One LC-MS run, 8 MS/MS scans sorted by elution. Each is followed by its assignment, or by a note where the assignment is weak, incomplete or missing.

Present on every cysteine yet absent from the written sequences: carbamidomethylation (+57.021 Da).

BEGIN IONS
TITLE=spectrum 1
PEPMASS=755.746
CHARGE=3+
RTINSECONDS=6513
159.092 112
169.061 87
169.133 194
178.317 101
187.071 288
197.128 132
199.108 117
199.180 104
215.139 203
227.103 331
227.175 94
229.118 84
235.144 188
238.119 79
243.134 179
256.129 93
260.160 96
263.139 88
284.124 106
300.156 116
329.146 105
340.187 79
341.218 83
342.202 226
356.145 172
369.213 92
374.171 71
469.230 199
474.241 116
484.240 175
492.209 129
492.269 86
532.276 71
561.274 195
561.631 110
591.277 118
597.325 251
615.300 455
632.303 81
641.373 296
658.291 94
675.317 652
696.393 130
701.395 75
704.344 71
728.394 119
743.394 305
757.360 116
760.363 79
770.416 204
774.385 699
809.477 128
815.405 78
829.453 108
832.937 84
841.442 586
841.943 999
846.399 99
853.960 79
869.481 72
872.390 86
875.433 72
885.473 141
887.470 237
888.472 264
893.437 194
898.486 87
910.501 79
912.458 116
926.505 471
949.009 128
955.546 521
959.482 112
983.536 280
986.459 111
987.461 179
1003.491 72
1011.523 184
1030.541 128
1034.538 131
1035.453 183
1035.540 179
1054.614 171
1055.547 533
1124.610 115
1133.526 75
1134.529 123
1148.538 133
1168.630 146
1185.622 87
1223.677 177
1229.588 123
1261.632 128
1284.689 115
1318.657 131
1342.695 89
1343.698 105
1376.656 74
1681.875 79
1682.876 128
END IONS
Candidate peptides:
#1 EGLPVTADKNWVIVKPEEIQ (90%)
Modifications: none | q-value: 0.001 | Residues the ladder does not order: E1-G2, P4-V5, A7-W11, I13-V14, P16-E18, I19-Q20
Peak identities:
159.092: Imm-W
169.061: b2-H2O
187.071: b2
243.134: y2-NH3
260.160: y2
300.156: b3
356.145: internal PEE
369.213: internal PVTA
469.230: internal PEEI
484.240: internal KPEE
597.325: b6
615.300: y5
743.394: y6
885.473: y15++
926.505: y16-NH3++
955.546: y8
983.536: y17++
1054.614: y9
1223.677: y10-NH3
Probable co-eluting peptide: YVNDVPTGIYTIPEISSIGKNEHELTK (4+), giving b2 263.139, b4 492.209, b5 591.277, b8 846.399, b9 959.482, y9 1055.547, y10 1168.630, y12 1342.695, y15 1681.875

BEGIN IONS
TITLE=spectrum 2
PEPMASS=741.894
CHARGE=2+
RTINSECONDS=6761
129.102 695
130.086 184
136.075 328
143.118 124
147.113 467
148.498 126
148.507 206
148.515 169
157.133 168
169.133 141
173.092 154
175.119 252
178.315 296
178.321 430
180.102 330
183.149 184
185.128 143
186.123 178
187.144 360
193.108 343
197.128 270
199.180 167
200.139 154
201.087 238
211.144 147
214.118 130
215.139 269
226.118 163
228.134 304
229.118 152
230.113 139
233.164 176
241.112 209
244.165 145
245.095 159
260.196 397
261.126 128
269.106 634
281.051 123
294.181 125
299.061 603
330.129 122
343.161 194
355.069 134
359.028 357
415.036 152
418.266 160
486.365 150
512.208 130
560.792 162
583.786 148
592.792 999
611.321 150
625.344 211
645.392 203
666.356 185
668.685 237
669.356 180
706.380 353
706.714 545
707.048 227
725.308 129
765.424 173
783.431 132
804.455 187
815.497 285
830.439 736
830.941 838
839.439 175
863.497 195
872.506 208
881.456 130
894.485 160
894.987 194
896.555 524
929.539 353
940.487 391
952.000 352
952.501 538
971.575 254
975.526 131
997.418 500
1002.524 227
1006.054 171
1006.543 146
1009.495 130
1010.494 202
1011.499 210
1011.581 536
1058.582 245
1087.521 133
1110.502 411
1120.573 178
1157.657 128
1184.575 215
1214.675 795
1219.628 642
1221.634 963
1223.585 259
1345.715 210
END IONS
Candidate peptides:
#1 HMGWVEAADLIIK (99%)
Modifications: none | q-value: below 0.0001 | Residues the ladder does not order: E6-D9
Peak identities:
129.102: y1-H2O
130.086: y1-NH3
147.113: y1
241.112: a2
260.196: y2
269.106: b2
486.365: y4
512.208: b4
872.506: y8
971.575: y9
997.418: b9
1110.502: b10
1157.657: y10
1214.675: y11
1223.585: b11
1345.715: y12

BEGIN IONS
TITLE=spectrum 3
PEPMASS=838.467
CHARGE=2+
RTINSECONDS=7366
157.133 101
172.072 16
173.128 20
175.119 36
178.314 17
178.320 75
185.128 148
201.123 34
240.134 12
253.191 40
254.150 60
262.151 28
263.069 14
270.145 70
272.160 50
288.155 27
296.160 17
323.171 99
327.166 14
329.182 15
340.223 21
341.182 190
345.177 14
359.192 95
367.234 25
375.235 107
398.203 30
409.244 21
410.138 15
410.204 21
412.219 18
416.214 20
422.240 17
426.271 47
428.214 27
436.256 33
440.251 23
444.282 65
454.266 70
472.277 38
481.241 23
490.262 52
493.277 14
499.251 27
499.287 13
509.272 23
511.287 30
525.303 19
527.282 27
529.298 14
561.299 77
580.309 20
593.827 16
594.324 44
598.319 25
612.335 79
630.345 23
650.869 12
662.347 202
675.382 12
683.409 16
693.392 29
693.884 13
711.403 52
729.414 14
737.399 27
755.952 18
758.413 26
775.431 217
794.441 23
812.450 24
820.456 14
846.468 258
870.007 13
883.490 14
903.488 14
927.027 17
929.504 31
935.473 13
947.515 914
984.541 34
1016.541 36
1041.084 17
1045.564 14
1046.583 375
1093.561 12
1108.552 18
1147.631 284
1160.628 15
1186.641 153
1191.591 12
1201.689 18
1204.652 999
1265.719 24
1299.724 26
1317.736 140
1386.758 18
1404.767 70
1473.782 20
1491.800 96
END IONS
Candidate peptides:
#1 ALSSLGTVTALTADLSR (99%)
Modifications: none | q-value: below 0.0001 | Residues the ladder does not order: A1-L2
Peak identities:
157.133: a2
173.128: internal LS-CO
175.119: y1
185.128: b2
201.123: internal LS
254.150: b3-H2O
262.151: y2
270.145: internal LSS-H2O
272.160: b3
288.155: internal LSS
341.182: b4-H2O
345.177: internal SSLG
359.192: b4
375.235: y3
444.282: a5
454.266: b5-H2O
472.277: b5
490.262: y4
511.287: b6-H2O
529.298: b6
561.299: y5
593.827: y12-H2O++
612.335: b7-H2O
630.345: b7
662.347: y6
693.884: y14-H2O++
711.403: b8-H2O
729.414: b8
737.399: y15-H2O++
775.431: y7
812.450: b9-H2O
846.468: y8
883.490: b10-H2O
929.504: y9-H2O
947.515: y9
1046.583: y10
1147.631: y11
1186.641: y12-H2O
1204.652: y12
1299.724: y13-H2O
1317.736: y13
1386.758: y14-H2O
1404.767: y14
1473.782: y15-H2O
1491.800: y15

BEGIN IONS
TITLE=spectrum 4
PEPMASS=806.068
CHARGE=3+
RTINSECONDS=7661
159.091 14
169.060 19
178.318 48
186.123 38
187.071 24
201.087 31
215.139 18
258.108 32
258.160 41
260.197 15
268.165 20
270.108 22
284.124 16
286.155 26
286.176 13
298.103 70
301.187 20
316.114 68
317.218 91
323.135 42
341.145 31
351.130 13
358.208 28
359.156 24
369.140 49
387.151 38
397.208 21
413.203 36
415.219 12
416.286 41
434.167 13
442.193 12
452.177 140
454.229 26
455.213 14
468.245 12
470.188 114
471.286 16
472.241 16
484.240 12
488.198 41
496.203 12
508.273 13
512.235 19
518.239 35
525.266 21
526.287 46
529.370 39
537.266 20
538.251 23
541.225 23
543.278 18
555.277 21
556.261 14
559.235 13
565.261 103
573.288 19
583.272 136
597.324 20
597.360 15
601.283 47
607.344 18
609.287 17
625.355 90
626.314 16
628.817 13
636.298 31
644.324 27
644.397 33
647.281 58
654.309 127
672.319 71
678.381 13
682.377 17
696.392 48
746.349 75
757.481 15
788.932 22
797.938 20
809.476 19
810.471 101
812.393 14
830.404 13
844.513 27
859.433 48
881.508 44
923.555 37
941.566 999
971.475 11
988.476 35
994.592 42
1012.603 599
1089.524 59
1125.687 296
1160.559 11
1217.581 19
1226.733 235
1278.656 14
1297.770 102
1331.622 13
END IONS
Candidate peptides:
#1 WVESVQTLAANGATELVECGPGK (90%)
Modifications: only the fixed ones | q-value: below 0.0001 | Residues the ladder does not order: W1-V2, E3-T7, L8-A10, P21-K23
Peak identities:
159.091: Imm-W
186.123: y2-H2O
258.160: a2
286.155: b2
301.187: y3
358.208: y4
518.239: y5
647.281: y6
746.349: y7
812.393: b7-H2O
830.404: b7
859.433: y8
988.476: y9
1089.524: y10
1160.559: y11
1217.581: y12
1331.622: y13
Probable co-eluting peptide: EGEATLAPSLDLVGKI (2+), giving b2 187.071, y2 260.197, b3 316.114, y3 317.218, b4 387.151, y4 416.286, b5 488.198, y5 529.370, b6 601.283, y6 644.397, b7 672.319, y7 757.481, y8 844.513, y9 941.566, y10 1012.603, y11 1125.687, y12 1226.733, y13 1297.770

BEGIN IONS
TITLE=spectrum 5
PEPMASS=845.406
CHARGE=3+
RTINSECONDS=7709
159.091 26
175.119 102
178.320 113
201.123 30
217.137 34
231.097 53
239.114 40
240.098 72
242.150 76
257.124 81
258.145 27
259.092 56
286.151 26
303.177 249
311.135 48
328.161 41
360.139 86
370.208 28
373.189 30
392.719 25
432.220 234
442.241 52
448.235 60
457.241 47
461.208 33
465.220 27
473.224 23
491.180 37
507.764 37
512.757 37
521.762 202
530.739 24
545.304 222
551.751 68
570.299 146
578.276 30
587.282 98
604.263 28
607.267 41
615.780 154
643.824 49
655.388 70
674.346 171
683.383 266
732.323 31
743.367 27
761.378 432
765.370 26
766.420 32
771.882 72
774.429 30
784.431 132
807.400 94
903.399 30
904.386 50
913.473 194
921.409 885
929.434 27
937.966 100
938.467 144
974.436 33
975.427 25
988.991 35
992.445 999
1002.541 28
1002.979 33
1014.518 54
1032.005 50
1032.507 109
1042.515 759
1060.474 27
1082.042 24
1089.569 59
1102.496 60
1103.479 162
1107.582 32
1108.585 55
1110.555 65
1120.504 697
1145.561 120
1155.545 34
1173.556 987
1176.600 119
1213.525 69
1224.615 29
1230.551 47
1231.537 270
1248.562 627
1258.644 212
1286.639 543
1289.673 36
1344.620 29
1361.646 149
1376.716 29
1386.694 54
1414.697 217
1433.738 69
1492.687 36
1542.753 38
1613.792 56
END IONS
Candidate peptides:
#1 GREVQITEEMIQQACSELEQR (99%)
Modifications: only the fixed ones | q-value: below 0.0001 | Residues the ladder does not order: G1-V4
Peak identities:
175.119: y1
231.097: internal TE
242.150: internal QI
257.124: internal QQ
259.092: internal EE
286.151: y2-NH3
303.177: y2
328.161: internal QQA
360.139: internal TEE
370.208: internal IQQ
373.189: internal MIQ
392.719: b7++
432.220: y3
442.241: b4
448.235: b8-H2O++
457.241: b8++
461.208: y7++
473.224: internal ITEE
491.180: internal TEEM
512.757: b9-H2O++
521.762: b9++
545.304: y4
551.751: y9-H2O++
570.299: b5
578.276: b10-H2O++
587.282: b10++
615.780: y10-H2O++
643.824: b11++
655.388: a6
674.346: y5
683.383: b6
743.367: y6-H2O
761.378: y6
766.420: b7-H2O
771.882: b13++
784.431: b7
807.400: b14++
903.399: y7-H2O
904.386: y7-NH3
913.473: b8
921.409: y7
974.436: y8-H2O
975.427: y8-NH3
992.445: y8
1014.518: a9
1042.515: b9
1102.496: y9-H2O
1103.479: y9-NH3
1120.504: y9
1145.561: a10
1155.545: b10-H2O
1173.556: b10
1230.551: y10-H2O
1231.537: y10-NH3
1248.562: y10
1258.644: a11
1286.639: b11
1344.620: y11-NH3
1361.646: y11
1386.694: a12
1414.697: b12
1492.687: y12
1542.753: b13
1613.792: b14
Probable co-eluting peptide: WAGSLSSDINQLMLR (2+), giving y6 774.429, y8 1002.541, y9 1089.569, y10 1176.600, y12 1376.716, y13 1433.738

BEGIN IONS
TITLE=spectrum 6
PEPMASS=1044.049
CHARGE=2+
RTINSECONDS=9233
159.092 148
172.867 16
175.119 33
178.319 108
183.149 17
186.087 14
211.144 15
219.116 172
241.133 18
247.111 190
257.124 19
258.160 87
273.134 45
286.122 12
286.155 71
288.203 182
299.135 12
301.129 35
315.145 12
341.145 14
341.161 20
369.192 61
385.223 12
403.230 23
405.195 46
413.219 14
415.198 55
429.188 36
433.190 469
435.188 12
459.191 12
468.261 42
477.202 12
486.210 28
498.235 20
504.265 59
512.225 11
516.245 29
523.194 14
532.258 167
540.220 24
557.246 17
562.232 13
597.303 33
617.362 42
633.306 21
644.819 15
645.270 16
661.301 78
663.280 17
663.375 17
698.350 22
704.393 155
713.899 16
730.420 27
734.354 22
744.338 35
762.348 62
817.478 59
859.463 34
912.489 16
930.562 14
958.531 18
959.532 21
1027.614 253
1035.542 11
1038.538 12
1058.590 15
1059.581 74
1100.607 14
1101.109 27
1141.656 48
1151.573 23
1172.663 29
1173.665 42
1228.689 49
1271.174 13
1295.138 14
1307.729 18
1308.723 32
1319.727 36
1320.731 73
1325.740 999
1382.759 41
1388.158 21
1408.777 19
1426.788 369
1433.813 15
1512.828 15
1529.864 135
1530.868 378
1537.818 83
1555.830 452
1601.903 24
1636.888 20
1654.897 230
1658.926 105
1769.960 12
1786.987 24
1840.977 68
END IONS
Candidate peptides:
#1 M(ox)VWVETPSNPLLSLTDLR (99%)
Modifications: oxidation on M1 | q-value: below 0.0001 | Residues the ladder does not order: M1-V2, L14-T15
Peak identities:
159.092: Imm-W
175.119: y1
183.149: internal PL-CO
211.144: internal PL
219.116: a2
247.111: b2
258.160: internal VW-CO
286.155: internal VW
288.203: y2
299.135: internal PSN
369.192: b3-CH4SO
385.223: y3-H2O
403.230: y3
405.195: a3
415.198: internal WVE
433.190: b3
468.261: b4-CH4SO
504.265: a4
516.245: internal WVET
532.258: b4
597.303: b5-CH4SO
617.362: y5
633.306: a5
661.301: b5
663.375: y12++
698.350: b6-CH4SO
704.393: y6
713.899: y13++
734.354: a6
744.338: b6-H2O
762.348: b6
817.478: y7
930.562: y8
1027.614: y9
1141.656: y10
1228.689: y11
1307.729: y12-H2O
1308.723: y12-NH3
1325.740: y12
1408.777: y13-H2O
1426.788: y13
1537.818: y14-H2O
1555.830: y14
1636.888: y15-H2O
1654.897: y15
1840.977: y16
Probable co-eluting peptide: NWQGAPIFITVEGANILSR (2+), giving b2 301.129, b3 429.188, b4 486.210, b5 557.246, y7 730.420, y8 859.463, y9 958.531, y10 1059.581, y11 1172.663, y12 1319.727, y14 1529.864

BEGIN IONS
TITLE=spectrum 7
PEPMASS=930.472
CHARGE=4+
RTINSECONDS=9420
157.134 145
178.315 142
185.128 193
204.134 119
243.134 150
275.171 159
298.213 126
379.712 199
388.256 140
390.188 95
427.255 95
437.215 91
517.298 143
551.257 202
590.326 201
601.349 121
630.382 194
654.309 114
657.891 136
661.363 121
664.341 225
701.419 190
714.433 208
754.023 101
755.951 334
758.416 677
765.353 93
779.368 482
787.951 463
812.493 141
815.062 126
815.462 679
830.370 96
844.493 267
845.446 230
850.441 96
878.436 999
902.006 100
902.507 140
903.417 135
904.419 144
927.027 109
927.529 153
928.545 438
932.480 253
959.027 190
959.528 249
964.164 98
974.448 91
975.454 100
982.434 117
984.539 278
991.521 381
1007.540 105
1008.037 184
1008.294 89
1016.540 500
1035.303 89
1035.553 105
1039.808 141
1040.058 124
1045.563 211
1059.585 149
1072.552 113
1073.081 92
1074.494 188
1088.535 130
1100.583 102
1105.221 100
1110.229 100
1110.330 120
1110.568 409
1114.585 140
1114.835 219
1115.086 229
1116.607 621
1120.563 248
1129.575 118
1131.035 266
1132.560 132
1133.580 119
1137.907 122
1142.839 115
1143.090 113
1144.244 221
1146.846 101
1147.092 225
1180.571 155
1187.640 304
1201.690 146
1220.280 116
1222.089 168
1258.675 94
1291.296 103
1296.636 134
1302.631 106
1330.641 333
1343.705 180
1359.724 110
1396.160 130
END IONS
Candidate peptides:
#1 ALIEQCDIPVFHDDQHGTAIVTAAGMINALEIAGK (50%)
#2 ALIEQCDIPVFHDDQHGTAIVTAAGMLNALELAGK (50%)
Peak identities under the best match:
157.134: a2
185.128: b2
204.134: y2
275.171: y3
298.213: b3
388.256: y4
427.255: b4
517.298: y5
630.382: y6
701.419: y7
815.462: y8
830.370: b7
928.545: y9
1059.585: y10
1074.494: b19++
1116.607: y11
1131.035: b20++
1180.571: b21++
1187.640: y12
1222.089: b22-H2O++
1258.675: y13
1330.641: b25++
1359.724: y14
1396.160: b26++

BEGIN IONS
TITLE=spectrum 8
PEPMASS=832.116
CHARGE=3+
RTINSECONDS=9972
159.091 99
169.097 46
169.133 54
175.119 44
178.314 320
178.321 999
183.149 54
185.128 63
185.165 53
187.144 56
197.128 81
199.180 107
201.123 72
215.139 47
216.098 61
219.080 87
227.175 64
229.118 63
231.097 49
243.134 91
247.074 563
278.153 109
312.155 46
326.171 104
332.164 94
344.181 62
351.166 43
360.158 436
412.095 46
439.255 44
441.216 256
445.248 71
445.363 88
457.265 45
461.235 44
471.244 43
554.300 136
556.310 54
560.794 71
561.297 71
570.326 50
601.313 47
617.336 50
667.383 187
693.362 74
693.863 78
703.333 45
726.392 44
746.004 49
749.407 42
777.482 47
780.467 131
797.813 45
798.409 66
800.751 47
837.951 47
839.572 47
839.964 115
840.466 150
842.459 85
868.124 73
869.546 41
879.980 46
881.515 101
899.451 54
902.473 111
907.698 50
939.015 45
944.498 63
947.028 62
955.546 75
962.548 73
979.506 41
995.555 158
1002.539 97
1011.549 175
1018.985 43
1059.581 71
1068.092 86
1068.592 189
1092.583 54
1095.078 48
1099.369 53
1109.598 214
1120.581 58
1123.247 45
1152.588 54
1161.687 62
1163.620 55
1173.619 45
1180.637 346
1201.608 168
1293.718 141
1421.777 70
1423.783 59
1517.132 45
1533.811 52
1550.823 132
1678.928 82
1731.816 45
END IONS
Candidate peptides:
#1 MDIIETIKEQIANNTILLYMK (99%)
Modifications: none | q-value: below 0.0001 | Residues the ladder does not order: M1-D2, M20-K21
Peak identities:
185.128: internal IA
187.144: internal TI-CO
197.128: internal TI-H2O
199.180: internal II-CO
201.123: internal DI-CO
215.139: internal TI
216.098: internal NT
219.080: a2
227.175: internal II
229.118: internal DI
231.097: internal ET
243.134: internal IE
247.074: b2
278.153: y2
326.171: internal IET-H2O
332.164: a3
344.181: internal IET
360.158: b3
441.216: y3
457.265: internal IIET
471.244: internal DIIE
554.300: y4
601.313: b10++
667.383: y5
703.333: b6
780.467: y6
798.409: b7-H2O
839.964: y14++
840.466: y14++ iso1
881.515: y7
947.028: y16++
995.555: y8
1002.539: y17-H2O++
1011.549: y17++
1059.581: y18-NH3++
1068.092: y18++
1068.592: y18++ iso1
1092.583: y9-NH3
1109.598: y9
1163.620: y10-NH3
1173.619: a10
1180.637: y10
1201.608: b10
1293.718: y11
1421.777: y12
1550.823: y13
1678.928: y14

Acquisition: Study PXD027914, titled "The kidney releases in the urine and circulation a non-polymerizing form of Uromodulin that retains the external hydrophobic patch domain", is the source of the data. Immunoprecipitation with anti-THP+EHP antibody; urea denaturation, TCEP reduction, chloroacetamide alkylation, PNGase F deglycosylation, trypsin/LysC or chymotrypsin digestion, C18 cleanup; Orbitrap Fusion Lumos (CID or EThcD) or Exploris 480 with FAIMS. Sample conditions: organism: Homo sapiens; method: Orbitrap Fusion Lumos, trypsin digest, EThcD. The proteins underwent trypsin digestion. For these spectra the fragmentation method was HCD.